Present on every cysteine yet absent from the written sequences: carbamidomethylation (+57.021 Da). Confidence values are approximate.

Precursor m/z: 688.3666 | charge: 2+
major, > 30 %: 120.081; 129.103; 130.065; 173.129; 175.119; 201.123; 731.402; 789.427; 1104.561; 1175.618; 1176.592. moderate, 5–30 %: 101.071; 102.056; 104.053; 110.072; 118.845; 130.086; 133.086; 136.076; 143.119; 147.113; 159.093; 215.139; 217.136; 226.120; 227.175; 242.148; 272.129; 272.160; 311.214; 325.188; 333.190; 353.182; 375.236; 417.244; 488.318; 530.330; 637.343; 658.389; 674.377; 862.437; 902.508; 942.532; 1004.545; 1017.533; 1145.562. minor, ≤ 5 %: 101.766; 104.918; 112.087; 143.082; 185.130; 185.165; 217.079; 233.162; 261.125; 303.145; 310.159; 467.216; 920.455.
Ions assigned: 101.071: Q immonium, 102.056: E immonium, 104.053: M immonium, 112.087: R-NH3 immonium, 173.129: a2, 175.119: y1, 185.130: internal IA, 201.123: b2, 227.175: internal LI, 242.148: internal QL, 272.160: b3, 417.244: y3, 530.330: y4, 658.389: y5, 789.427: y6, 902.508: y7, 1017.533: y8, 1104.561: y9, 1175.618: y10
Candidates:
* SIASDLMQLIER (confident, 99%)
Modifications: none | Elemental formula: C58H102N16O20S | Precursor mass error: +0.7 ppm | Bond coverage: 9 of 11 | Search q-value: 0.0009 | Protein's organism: Trypanosoma brucei | Observed mass: 1374.719 Da

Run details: The material is from Trypanosoma brucei. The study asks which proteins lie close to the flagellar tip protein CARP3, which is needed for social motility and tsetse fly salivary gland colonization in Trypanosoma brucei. Recorded for this sample: material: cells; time: bloodstream form. Digestion protease: trypsin. Analysis was carried out on Q Exactive. Peaks come from MaxQuant's processed lists, in which most multiply charged fragments are given as 1+.